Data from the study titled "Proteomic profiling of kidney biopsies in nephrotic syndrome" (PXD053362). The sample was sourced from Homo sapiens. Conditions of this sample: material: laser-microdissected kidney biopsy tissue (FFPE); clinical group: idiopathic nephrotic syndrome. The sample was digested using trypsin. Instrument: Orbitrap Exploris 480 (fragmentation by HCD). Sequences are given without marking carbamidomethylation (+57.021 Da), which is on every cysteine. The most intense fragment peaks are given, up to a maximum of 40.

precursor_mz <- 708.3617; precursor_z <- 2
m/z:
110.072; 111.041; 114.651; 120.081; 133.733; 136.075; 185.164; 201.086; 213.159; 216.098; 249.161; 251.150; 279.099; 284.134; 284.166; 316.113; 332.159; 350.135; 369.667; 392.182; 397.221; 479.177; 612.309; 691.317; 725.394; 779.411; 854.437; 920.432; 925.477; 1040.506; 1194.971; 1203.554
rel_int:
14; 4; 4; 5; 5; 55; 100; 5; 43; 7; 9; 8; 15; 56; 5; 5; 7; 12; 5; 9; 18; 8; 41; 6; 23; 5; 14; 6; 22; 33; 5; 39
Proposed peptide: VLYDAEISQIHQ
Probability correct: 99%
Elemental formula: C63H98N16O21 | Error: -0.3 ppm | Intensity explained: 90% | Backbone bonds with an ion: 8 of 11 | Observed mass: 1414.709 Da
Peak assignments: y2 at 284.134, y3 at 397.221, y5 at 612.309, y6 at 725.394, y7 at 854.437, y8 at 925.477, y9 at 1040.506, y10 at 1203.554, b2 at 213.159, b6 at 691.317, a2 at 185.164, int AE at 201.086, int SQ at 216.098, int IH at 251.150, int YD at 279.099, int DAE at 316.113, int YDA at 350.135, int LYD at 392.182, int YDAE at 479.177, imm(H) at 110.072, imm(Y) at 136.075